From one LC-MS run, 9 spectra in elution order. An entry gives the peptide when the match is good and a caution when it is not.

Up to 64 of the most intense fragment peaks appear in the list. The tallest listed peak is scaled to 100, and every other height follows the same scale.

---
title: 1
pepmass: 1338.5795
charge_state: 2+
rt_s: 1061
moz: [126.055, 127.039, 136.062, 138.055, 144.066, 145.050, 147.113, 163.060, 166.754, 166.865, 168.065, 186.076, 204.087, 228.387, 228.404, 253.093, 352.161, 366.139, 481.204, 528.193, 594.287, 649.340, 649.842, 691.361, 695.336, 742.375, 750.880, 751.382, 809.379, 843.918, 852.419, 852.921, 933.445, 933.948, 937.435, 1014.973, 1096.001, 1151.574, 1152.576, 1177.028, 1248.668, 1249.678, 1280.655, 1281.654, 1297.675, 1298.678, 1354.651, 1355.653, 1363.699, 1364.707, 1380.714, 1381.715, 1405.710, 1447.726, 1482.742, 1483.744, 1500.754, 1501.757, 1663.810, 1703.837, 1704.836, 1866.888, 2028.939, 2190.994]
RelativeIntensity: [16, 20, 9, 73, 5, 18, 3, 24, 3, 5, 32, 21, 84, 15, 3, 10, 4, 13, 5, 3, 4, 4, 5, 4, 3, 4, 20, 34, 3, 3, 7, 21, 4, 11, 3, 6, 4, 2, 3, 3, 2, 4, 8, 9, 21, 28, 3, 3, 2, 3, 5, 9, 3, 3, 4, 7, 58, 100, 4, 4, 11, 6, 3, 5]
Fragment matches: y1 = 147.113 | b2 = 253.093 | b3 = 352.161 | b4 = 481.204 | b5 = 594.287 | b6 = 695.336 | b7 = 809.379 | b8 = 937.435 | b10 = 1151.574 | ox HexNAc fragment = 138.055 | ox HexNAc fragment = 144.066 | ox HexNAc-2H2O = 168.065 | ox HexNAc-H2O = 186.076 | ox HexNAc = 204.087 | ox HexHexNAc = 366.139 | ox Hex2HexNAc = 528.193 | Y0++ = 649.340 | Y1++ = 750.880 | Y2++ = 852.419 | Y3++ = 933.445 | Y0 = 1297.675 | Y1 = 1500.754 | Y2 = 1703.837 | Y0++ isotope = 649.842 | Y1++ isotope = 751.382 | b10 isotope = 1152.576 | Y0 isotope = 1298.678 | Y1 isotope = 1501.757
Peptide: HDVELTN[+1378.4757]QTLK
Assignment confidence: high

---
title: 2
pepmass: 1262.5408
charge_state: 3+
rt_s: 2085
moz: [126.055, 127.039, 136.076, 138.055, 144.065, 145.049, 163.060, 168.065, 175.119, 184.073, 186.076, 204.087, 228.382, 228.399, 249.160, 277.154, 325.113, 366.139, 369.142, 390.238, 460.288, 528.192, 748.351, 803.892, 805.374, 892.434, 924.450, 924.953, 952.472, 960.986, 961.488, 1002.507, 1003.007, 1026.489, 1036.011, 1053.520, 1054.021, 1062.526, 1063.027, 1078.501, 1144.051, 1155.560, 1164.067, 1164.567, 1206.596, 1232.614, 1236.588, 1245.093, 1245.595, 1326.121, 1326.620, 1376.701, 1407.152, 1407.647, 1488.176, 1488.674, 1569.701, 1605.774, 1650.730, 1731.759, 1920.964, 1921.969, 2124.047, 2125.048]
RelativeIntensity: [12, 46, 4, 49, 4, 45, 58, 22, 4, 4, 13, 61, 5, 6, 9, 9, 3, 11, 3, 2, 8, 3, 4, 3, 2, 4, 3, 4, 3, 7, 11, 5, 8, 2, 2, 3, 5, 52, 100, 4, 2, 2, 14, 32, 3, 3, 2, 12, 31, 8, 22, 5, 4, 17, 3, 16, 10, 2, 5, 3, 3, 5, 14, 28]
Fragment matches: y1 = 175.119 | y4 = 460.288 | b2 = 277.154 | b3 = 390.238 | b7 = 748.351 | b8 = 805.374 | b12 = 1232.614 | a2 = 249.160 | ox HexNAc fragment = 138.055 | ox HexNAc fragment = 144.065 | ox HexNAc-2H2O = 168.065 | ox HexNAc-H2O = 186.076 | ox HexNAc = 204.087 | ox HexHexNAc = 366.139 | ox Hex2HexNAc = 528.192 | Y0++ = 960.986 | Y1++ = 1062.526 | Y2++ = 1164.067 | Y3++ = 1245.093 | Y4++ = 1326.121 | Y5++ = 1407.152 | Y0 = 1920.964 | Y1 = 2124.047 | imm(Y) = 136.076 | Y0++ isotope = 961.488 | Y1++ isotope = 1063.027 | Y2++ isotope = 1164.567 | Y3++ isotope = 1245.595 | Y4++ isotope = 1326.620 | Y0 isotope = 1921.969 | Y1 isotope = 2125.048
Peptide: IYLEGGDGIKADN[+1864.6342]DTALR
Assignment confidence: high

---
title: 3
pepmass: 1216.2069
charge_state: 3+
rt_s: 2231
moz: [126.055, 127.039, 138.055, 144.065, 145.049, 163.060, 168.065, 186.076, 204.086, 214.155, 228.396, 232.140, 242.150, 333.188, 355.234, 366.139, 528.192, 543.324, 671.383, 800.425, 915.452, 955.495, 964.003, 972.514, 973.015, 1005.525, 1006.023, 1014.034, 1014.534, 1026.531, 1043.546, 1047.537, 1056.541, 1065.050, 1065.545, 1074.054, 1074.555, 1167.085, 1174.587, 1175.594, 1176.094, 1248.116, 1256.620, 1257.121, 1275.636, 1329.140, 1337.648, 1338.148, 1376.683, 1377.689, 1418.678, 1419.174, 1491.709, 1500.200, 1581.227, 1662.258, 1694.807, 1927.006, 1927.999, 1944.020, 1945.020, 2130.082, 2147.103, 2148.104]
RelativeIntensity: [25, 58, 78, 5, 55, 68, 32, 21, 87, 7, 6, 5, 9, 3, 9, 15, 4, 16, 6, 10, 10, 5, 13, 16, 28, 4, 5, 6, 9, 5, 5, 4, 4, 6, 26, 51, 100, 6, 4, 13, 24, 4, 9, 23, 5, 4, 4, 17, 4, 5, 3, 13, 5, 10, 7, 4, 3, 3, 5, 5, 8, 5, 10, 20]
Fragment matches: y2 = 232.140 | y3 = 333.188 | y5 = 543.324 | y6 = 671.383 | y7 = 800.425 | y8 = 915.452 | y9 = 1043.546 | y10 = 1174.587 | y11 = 1275.636 | y12 = 1376.683 | b2 = 242.150 | b3 = 355.234 | b11-NH3 = 1256.620 | a2 = 214.155 | ox HexNAc fragment = 138.055 | ox HexNAc fragment = 144.065 | ox HexNAc-2H2O = 168.065 | ox HexNAc-H2O = 186.076 | ox HexNAc = 204.086 | ox HexHexNAc = 366.139 | ox Hex2HexNAc = 528.192 | Y0++ = 972.514 | Y1++ = 1074.054 | Y2++ = 1175.594 | Y4++ = 1337.648 | Y5++ = 1418.678 | Y0 = 1944.020 | Y1 = 2147.103 | Y0++ isotope = 973.015 | Y1++ isotope = 1074.555 | Y2++ isotope = 1176.094 | y12 isotope = 1377.689 | Y0 isotope = 1945.020 | Y1 isotope = 2148.104
Peptide: QLLVN[+1702.5813]TTMKDEQPLTGR
Assignment confidence: high

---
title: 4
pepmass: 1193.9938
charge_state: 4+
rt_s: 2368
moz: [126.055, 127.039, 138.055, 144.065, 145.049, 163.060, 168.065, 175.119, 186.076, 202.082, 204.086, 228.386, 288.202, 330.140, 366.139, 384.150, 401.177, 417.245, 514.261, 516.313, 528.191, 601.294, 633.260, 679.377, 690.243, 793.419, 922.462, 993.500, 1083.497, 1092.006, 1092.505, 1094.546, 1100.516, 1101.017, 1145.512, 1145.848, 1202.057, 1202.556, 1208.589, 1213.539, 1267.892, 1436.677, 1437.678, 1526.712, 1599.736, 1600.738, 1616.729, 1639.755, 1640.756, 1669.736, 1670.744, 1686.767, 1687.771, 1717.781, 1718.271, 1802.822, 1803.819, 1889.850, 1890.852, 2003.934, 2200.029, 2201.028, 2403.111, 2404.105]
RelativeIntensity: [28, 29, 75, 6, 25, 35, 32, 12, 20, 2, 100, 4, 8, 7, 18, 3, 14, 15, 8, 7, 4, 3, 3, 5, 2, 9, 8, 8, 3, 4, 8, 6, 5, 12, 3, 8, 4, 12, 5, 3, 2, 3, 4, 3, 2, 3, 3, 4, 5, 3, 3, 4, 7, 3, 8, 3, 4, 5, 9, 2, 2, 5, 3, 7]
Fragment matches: y1 = 175.119 | y2 = 288.202 | y3 = 417.245 | y4 = 516.313 | y5 = 679.377 | y6 = 793.419 | y7 = 922.462 | y8 = 993.500 | y9 = 1094.546 | y10 = 1208.589 | y12 = 1436.677 | y13 = 1599.736 | y14 = 1686.767 | b2 = 202.082 | b3 = 330.140 | b4 = 401.177 | b5 = 514.261 | b6 = 601.294 | y14-NH3 = 1669.736 | b4-NH3 = 384.150 | ox HexNAc fragment = 138.055 | ox HexNAc fragment = 144.065 | ox HexNAc-2H2O = 168.065 | ox HexNAc-H2O = 186.076 | ox HexNAc = 204.086 | ox HexHexNAc = 366.139 | ox Hex2HexNAc = 528.191 | Y0++ = 1100.516 | Y1++ = 1202.057 | Y0 = 2200.029 | Y1 = 2403.111 | Y0++ isotope = 1101.017 | y12 isotope = 1437.678 | y13 isotope = 1600.738 | y14-NH3 isotope = 1670.744 | y14 isotope = 1687.771 | Y0 isotope = 2201.028 | Y1 isotope = 2404.105
Peptide: SNQALSYNNNTAENYVEIR carrying about 2571 Da of N-glycan of unsettled composition, taking the precursor as the M+2 isotope peak
Assignment confidence: high

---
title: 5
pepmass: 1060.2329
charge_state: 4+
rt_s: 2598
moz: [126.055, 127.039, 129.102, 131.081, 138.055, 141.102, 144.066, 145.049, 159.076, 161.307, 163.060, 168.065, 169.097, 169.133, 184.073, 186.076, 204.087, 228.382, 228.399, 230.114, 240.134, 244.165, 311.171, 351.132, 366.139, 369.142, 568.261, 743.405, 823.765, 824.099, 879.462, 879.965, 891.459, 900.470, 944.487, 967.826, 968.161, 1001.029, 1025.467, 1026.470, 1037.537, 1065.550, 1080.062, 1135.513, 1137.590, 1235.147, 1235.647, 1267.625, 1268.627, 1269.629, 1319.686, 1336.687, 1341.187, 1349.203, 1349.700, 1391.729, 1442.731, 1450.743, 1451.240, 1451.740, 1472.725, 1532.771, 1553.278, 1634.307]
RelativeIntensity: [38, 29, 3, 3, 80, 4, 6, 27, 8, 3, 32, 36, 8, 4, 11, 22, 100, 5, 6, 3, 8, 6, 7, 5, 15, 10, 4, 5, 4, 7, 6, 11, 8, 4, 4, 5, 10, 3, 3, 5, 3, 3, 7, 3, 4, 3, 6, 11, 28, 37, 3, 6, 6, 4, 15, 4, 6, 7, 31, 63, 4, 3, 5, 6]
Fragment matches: y15++ = 879.462 | b2 = 159.076 | b3 = 230.114 | b18++ = 944.487 | a2 = 131.081 | ox HexNAc fragment = 138.055 | ox HexNAc fragment = 144.066 | ox HexNAc-2H2O = 168.065 | ox HexNAc-H2O = 186.076 | ox HexNAc = 204.087 | ox HexHexNAc = 366.139 | Y0++ = 1349.203 | Y1++ = 1450.743 | int AAP = 240.134 | int PVN = 311.171 | y15++ isotope = 879.965
Peptide: SAAPVN[+1540.5285]GTLEPWRPISPNHISPNSR
Assignment confidence: high

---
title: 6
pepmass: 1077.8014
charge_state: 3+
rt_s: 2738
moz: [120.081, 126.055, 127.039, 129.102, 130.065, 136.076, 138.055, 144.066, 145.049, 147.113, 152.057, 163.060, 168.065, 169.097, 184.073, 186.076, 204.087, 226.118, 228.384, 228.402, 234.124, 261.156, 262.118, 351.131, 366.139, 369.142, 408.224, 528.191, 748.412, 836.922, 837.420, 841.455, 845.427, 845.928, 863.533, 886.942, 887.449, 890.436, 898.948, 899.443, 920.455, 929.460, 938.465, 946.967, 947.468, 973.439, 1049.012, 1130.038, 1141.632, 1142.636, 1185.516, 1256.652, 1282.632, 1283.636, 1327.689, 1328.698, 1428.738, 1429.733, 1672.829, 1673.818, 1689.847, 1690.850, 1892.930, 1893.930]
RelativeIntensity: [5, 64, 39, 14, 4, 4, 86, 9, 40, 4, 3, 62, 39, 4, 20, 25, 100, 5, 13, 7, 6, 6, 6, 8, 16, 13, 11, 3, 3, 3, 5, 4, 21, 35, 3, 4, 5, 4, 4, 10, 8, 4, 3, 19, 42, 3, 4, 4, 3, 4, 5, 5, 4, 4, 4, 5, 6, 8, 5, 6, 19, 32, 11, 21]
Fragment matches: y1 = 147.113 | y2 = 261.156 | y3 = 408.224 | y7 = 863.533 | y9 = 1141.632 | y10 = 1256.652 | y11 = 1327.689 | y12 = 1428.738 | b2 = 262.118 | b11 = 1282.632 | y1-H2O = 129.102 | a2 = 234.124 | ox HexNAc fragment = 138.055 | ox HexNAc fragment = 144.066 | ox HexNAc-2H2O = 168.065 | ox HexNAc-H2O = 186.076 | ox HexNAc = 204.087 | ox HexHexNAc = 366.139 | ox Hex2HexNAc = 528.191 | Y0++ = 845.427 | Y1++ = 946.967 | Y0 = 1689.847 | Y1 = 1892.930 | imm(F) = 120.081 | imm(Y) = 136.076 | Y0++ isotope = 845.928 | Y1++ isotope = 947.468 | y9 isotope = 1142.636 | b11 isotope = 1283.636 | y11 isotope = 1328.698 | y12 isotope = 1429.733 | Y0 isotope = 1690.850 | Y1 isotope = 1893.930
Peptide: N[+1540.5285]FTADYDKTLIFNK via the M+1 peak
Assignment confidence: high

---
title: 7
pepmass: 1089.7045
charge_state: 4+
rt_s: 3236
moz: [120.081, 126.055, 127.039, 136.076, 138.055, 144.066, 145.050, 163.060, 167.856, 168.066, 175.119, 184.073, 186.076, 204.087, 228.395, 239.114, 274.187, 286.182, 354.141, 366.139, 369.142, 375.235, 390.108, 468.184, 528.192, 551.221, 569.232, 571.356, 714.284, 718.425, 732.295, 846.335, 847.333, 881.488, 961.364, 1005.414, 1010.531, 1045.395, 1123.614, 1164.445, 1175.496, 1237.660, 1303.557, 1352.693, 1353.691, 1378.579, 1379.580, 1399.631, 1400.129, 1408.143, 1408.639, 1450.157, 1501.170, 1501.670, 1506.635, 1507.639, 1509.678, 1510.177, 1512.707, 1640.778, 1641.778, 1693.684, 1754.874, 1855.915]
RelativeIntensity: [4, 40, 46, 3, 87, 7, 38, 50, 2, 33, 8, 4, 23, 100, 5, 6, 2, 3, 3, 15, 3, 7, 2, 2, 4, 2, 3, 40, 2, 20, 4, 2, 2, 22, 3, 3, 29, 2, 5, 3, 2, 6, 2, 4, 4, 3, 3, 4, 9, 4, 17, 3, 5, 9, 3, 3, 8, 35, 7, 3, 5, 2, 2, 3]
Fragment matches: y1 = 175.119 | y2 = 274.187 | y3 = 375.235 | y5 = 571.356 | y5++ = 286.182 | y6 = 718.425 | y7 = 881.488 | y8 = 1010.531 | y9 = 1123.614 | y10 = 1237.660 | y11 = 1352.693 | y12 = 1512.707 | y13 = 1640.778 | b2 = 239.114 | b3 = 354.141 | b4 = 468.184 | b5 = 569.232 | b6 = 732.295 | b7 = 846.335 | b8 = 961.364 | b10 = 1175.496 | b11 = 1303.557 | b5-H2O = 551.221 | b6-H2O = 714.284 | b9-NH3 = 1045.395 | ox HexNAc fragment = 138.055 | ox HexNAc fragment = 144.066 | ox HexNAc-2H2O = 168.066 | ox HexNAc-H2O = 186.076 | ox HexNAc = 204.087 | ox HexHexNAc = 366.139 | ox Hex2HexNAc = 528.192 | Y0++ = 1408.143 | Y1++ = 1509.678 | int C[+57.0215]DN = 390.108 | imm(F) = 120.081 | imm(Y) = 136.076 | b7 isotope = 847.333 | y11 isotope = 1353.691 | y13 isotope = 1641.778
Peptide: THDNTYN[+1540.5285]DTLQC[+57.0215]DNIEYFPVTVR
Assignment confidence: high

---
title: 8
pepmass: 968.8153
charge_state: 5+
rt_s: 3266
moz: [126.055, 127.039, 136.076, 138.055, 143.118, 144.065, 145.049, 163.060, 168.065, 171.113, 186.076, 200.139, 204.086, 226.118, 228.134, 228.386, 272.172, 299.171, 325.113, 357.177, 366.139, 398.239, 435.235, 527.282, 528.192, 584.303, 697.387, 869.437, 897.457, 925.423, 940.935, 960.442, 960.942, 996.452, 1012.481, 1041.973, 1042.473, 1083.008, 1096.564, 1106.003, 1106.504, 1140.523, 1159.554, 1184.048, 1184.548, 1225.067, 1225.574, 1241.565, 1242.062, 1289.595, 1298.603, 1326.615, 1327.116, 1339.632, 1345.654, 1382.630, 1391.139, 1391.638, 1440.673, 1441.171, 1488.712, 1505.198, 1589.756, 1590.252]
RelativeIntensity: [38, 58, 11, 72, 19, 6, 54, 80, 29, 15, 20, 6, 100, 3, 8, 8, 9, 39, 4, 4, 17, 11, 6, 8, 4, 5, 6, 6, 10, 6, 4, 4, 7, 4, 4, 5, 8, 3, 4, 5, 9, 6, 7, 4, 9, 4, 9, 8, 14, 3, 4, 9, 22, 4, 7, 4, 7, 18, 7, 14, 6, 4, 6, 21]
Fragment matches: no ion series assigned
Peptide: no confident match

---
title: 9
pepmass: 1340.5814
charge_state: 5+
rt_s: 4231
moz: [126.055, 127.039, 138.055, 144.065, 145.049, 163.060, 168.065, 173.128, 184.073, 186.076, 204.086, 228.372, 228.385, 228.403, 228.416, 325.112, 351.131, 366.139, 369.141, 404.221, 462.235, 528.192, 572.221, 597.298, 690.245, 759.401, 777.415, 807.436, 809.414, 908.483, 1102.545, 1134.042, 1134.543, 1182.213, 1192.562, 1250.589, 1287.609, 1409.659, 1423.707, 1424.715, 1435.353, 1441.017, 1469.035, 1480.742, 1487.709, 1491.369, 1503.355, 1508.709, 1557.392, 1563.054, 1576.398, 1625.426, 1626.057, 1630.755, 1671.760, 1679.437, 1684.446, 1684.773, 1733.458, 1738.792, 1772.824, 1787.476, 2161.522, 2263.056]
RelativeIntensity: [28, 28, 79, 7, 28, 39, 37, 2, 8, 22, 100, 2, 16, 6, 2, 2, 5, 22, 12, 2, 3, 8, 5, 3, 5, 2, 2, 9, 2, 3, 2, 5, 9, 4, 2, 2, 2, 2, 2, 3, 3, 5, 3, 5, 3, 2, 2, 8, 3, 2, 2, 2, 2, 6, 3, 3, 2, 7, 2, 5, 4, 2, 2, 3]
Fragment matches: no ion series assigned
Peptide: none found

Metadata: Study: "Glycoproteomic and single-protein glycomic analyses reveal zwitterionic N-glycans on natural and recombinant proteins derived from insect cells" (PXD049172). The study covers Spodoptera frugiperda and Trichoplusia ni. Qualitative glycoproteomic survey of the native N-glycoproteome of insect cell lines used for recombinant protein production, looking for non-human glycan features such as phosphorylcholine and glucuronic acid. Whole-cell tryptic digests were enriched for glycopeptides by ion-pairing HILIC, and individual fractions were analysed by LC-MS/MS. These runs are fractions of a single pooled Sf9 sample. The sample: strain: Sf9; material: whole cell lysate; medium: IPL-41 medium without additives; time: 4 days; extract: tryptic glycopeptides, IP-HILIC enriched; fraction: IP-HILIC fraction 35. Proteolytic enzyme: trypsin. Tandem mass spectra were obtained on Orbitrap Exploris 480.